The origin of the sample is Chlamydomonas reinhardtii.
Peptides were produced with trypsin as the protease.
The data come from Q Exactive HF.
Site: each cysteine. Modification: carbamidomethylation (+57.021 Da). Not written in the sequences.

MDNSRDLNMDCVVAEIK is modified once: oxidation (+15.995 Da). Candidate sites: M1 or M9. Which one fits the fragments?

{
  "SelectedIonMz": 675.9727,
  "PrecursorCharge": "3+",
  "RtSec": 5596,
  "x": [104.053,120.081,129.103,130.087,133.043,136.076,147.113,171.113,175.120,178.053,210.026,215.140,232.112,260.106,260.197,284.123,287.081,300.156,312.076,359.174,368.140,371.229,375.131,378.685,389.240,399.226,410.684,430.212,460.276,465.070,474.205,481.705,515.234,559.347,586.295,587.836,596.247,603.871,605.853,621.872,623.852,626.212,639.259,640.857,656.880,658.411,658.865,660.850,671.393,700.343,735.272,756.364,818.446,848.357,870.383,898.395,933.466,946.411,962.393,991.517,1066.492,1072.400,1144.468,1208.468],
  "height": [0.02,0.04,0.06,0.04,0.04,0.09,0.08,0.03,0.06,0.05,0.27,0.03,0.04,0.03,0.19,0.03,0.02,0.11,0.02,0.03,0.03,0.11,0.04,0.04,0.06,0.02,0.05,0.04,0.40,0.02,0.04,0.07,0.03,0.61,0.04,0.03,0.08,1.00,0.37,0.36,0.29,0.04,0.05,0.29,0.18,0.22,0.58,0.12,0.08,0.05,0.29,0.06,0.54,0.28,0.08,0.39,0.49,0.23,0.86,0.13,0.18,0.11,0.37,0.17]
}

M[Oxidation]DNSRDLNMDCVVAEIK, with M1 as the site. Judged by b6+ at 735.272, b7+ at 848.357 and b8+ at 962.393, the fit is to M1 and not to M9.

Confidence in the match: confident, 99%
Interpreted peaks: 104.053 is imm. M | 129.103 is y1-H2O+ | 130.087 is y1-NH3+ | 133.043 is imm. C(cam) | 147.113 is y1+ | 171.113 is internal VA | 232.112 is internal CV-CO | 260.106 is internal CV | 260.197 is y2+ | 300.156 is internal VAE | 359.174 is internal LNM | 368.140 is b6++ | 371.229 is y3-H2O+ | 375.131 is internal DCV | 389.240 is y3+ | 399.226 is internal VVAE | 430.212 is internal CVVA | 460.276 is y4+ | 474.205 is internal DLNM | 481.705 is b8++ | 559.347 is y5+ | 658.411 is y6+ | 735.272 is b6+ | 818.446 is y7+ | 848.357 is b7+ | 933.466 is y8+ | 962.393 is b8+ | 1144.468 is b10-CH4SO+ | 1208.468 is b10+